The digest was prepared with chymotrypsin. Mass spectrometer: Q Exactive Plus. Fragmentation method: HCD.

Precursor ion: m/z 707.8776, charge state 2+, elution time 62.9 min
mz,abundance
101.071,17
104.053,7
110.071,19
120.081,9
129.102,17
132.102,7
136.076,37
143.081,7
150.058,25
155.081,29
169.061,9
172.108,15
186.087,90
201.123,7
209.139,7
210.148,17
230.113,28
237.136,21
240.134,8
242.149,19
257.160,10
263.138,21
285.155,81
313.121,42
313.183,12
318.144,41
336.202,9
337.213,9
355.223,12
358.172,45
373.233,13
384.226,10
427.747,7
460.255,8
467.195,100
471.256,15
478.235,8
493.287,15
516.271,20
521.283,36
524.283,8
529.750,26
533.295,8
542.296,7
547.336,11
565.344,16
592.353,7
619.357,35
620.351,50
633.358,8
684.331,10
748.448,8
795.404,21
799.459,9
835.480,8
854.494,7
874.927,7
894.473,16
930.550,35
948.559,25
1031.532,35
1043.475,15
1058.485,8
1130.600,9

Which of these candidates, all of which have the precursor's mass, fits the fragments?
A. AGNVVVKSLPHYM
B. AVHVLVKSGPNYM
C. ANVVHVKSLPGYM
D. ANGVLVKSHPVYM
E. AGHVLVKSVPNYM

Answer: C
The b and y ion matches total 3 for A, 3 for B, 17 for C, 4 for D and 3 for E.

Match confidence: 99%
Fragment annotation: 150.058 [y1], 313.121 [y2], 467.195 [y4], 795.404 [y7], 894.473 [y8], 1031.532 [y9], 516.271 [y9^2+], 1130.600 [y10], 186.087 [b2], 285.155 [b3], 384.226 [b4], 521.283 [b5], 620.351 [b6], 748.448 [b7], 835.480 [b8], 948.559 [b9], 633.358 [b12^2+], 169.061 [b2-NH3], 930.550 [b9-H2O], 257.160 [a3], 493.287 [a5], 592.353 [a6], 155.081 [int PG], 201.123 [int SL], 209.139 [int VH-CO], 237.136 [int VH], 318.144 [int PGY], 336.202 [int VVH], 104.053 [imm(M)], 110.071 [imm(H)], 136.076 [imm(Y)]